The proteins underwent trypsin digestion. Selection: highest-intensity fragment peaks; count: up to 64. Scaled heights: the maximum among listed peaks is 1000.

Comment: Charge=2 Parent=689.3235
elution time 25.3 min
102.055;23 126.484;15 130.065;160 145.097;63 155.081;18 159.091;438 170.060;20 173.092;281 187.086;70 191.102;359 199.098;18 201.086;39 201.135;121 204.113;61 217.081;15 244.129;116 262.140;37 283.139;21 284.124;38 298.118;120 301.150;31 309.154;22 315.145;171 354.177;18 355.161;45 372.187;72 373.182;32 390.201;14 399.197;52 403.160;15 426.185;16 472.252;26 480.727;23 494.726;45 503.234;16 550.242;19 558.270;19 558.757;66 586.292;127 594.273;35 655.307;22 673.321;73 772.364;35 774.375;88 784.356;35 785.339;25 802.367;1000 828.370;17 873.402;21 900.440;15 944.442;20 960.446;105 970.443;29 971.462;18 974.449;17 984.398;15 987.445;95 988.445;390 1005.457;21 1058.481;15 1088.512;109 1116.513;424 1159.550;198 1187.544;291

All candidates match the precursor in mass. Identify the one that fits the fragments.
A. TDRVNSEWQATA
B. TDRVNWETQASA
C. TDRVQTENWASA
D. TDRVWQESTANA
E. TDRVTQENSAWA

The answer is A.

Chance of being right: 99%
Explained peaks: Imm-E 102.055 | Imm-W 159.091 | y2-H2O 173.092 | y2 191.102 | b2 217.081 | y3-H2O 244.129 | y3 262.140 | int(VNS-H2O) 283.139 | int(VNS) 301.150 | int(WQ) 315.145 | y4-H2O 372.187 | b3 373.182 | y4 390.201 | int(SEW) 403.160 | b4 472.252 | b8^2+ 494.726 | b9-NH3^2+ 550.242 | y5-H2O 558.270 | b9^2+ 558.757 | b5 586.292 | b10^2+ 594.273 | b6-H2O 655.307 | b6 673.321 | a7 774.375 | b7-H2O 784.356 | b7-NH3 785.339 | b7 802.367 | a8 960.446 | b8-H2O 970.443 | y9-H2O 987.445 | b8 988.445 | y9 1005.457 | a9 1088.512 | b9 1116.513 | a10 1159.550 | b10 1187.544